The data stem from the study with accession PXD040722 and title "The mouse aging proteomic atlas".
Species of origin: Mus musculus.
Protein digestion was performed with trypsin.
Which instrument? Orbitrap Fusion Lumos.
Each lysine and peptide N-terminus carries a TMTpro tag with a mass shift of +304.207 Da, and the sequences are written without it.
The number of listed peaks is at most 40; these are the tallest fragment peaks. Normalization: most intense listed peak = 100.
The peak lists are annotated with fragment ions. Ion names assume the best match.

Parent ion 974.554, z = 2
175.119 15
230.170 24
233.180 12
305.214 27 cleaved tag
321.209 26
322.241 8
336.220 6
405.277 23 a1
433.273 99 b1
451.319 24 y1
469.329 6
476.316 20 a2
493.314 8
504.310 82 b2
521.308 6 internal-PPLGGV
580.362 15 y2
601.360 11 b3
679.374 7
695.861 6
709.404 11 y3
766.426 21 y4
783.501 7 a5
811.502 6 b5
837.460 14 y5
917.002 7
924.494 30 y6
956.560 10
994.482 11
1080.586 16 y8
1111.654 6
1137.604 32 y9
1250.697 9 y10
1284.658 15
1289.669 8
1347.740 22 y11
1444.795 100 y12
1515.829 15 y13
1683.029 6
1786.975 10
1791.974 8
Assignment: QAPPLGGVSAGEEK (very strong)
Mods: only the fixed ones; Formula: C73[13C]14H144N18[15N]4O27; Theoretical neutral mass: 1947.0922 Da; Explained intensity: 75%; Bond coverage: 12 of 13; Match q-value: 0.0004; Protein: Ribosomal RNA-processing protein 8 (Rrp8, Q9DB85); Location: 119-132; Taxon: Mus musculus; Observed mass: 1947.093 Da